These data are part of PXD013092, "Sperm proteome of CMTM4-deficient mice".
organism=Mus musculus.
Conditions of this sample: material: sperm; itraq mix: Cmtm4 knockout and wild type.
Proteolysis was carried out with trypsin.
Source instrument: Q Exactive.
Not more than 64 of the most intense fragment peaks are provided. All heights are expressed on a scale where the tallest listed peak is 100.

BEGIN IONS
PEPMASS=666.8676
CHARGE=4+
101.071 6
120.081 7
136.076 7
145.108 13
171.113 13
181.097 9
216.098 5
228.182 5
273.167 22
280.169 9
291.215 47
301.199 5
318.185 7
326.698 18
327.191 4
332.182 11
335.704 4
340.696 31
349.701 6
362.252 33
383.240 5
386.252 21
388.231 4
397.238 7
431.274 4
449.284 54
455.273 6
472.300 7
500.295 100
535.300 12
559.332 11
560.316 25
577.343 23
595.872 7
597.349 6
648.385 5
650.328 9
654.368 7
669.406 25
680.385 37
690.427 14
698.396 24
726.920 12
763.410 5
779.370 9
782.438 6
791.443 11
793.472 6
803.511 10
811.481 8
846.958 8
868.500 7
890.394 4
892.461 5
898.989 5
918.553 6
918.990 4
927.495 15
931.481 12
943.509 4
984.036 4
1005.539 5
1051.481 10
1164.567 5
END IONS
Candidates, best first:
- [+144.1021]-QINPTLGSQEDFK[+144.1021]DLLQSAK[+144.1021]: confident
PTMs: an iTRAQ 4-plex tag on the N-terminus, an iTRAQ 4-plex tag on K13 and an iTRAQ 4-plex tag on K20
Chemical formula: C109[13C]9H194N29[15N]3O37
Calculated mass: 2663.4496 Da
Precursor mass error: -3.1 ppm
Matched intensity: 78%
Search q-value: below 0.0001
Protein: Amino acid transporter heavy chain SLC3A2 (Slc3a2, P10852)
Residues: 172-191
Stretches of unproven order: S8-Q9, K13-D14
Fragment assignments: [(291.215, "y1"), (362.252, "y2"), (449.284, "y3"), (577.343, "y4"), (690.427, "y5"), (803.511, "y6"), (595.872, "y8++"), (669.406, "y9++"), (726.920, "y10++"), (791.443, "y11++"), (898.989, "y13++"), (927.495, "y14++"), (984.036, "y15++"), (273.167, "b1"), (386.252, "b2"), (500.295, "b3"), (597.349, "b4"), (698.396, "b5"), (811.481, "b6"), (868.500, "b7"), (931.481, "b14++"), (431.274, "y3-H2O"), (559.332, "y4-H2O"), (560.316, "y4-NH3"), (280.169, "y4-H2O++"), (782.438, "y11-H2O++"), (846.958, "y12-NH3++"), (918.990, "y14-NH3++"), (680.385, "b5-H2O"), (793.472, "b6-H2O"), (472.300, "a3"), (171.113, "int(LG)"), (216.098, "int(SQ)"), (388.231, "int(K[+144.1021]D)"), (535.300, "int(DFK[+144.1021])"), (648.385, "int(FK[+144.1021]DL)"), (650.328, "int(DFK[+144.1021]D)"), (101.071, "immonium Q"), (120.081, "immonium F"), (145.108, "intact tag")]